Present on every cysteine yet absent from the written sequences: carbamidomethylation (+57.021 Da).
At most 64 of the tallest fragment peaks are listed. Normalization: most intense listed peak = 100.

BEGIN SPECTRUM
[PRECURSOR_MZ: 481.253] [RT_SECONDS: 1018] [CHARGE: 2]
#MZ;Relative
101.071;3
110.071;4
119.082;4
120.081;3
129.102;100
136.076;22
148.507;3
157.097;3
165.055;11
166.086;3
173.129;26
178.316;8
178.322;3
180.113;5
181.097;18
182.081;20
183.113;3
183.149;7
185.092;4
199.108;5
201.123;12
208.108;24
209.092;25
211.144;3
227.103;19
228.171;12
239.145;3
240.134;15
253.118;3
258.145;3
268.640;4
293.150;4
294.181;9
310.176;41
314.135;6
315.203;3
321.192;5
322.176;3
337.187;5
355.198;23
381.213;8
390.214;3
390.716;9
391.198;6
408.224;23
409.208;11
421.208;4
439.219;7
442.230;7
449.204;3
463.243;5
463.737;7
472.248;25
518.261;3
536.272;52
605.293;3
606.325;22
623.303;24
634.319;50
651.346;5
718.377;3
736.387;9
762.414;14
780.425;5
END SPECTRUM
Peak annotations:
182.081: y1 +Y
310.176: y2 +K
439.219: y3 +E
536.272: y4 +P
268.640: y4++
623.303: y5 +S
736.387: y6 +L
780.425: b7
390.716: b7++
293.150: y2-NH3
421.208: y3-H2O
518.261: y4-H2O
605.293: y5-H2O
718.377: y6-H2O
208.108: b2-H2O
209.092: b2-NH3
321.192: b3-H2O
322.176: b3-NH3
408.224: b4-H2O
409.208: b4-NH3
634.319: b6-H2O
762.414: b7-H2O
101.071: a1
472.248: prec-H2O++
157.097: int SP-CO
173.129: int LS-CO
183.113: int LS-H2O
183.149: int PL-CO
185.092: int SP
199.108: int PE-CO
201.123: int LS
211.144: int PL
227.103: int PE
240.134: int EK-H2O
258.145: int EK
314.135: int SPE
337.187: int PEK-H2O
355.198: int PEK
442.230: int SPEK
136.076: imm(Y)
Candidate: QPLSPEKY
Confidence: 99%
PTMs: none
Elemental formula: C44H68N10O14
Calculated mass: 960.4916 Da
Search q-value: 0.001
Organism: Homo sapiens
Neutral mass: 960.491 Da

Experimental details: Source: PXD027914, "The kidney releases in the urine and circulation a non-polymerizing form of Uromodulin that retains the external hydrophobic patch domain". Source species: Homo sapiens. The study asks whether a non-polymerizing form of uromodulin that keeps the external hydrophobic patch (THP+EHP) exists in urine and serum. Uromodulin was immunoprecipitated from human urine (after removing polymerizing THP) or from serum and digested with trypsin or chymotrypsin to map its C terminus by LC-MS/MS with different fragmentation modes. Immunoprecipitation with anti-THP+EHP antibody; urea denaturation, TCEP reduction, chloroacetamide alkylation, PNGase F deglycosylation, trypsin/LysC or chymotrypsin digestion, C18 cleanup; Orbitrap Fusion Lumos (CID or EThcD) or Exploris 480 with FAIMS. Recorded for this sample: method: Orbitrap Fusion Lumos, chymotrypsin digest, EThcD. Protease: chymotrypsin. Fragmentation: HCD.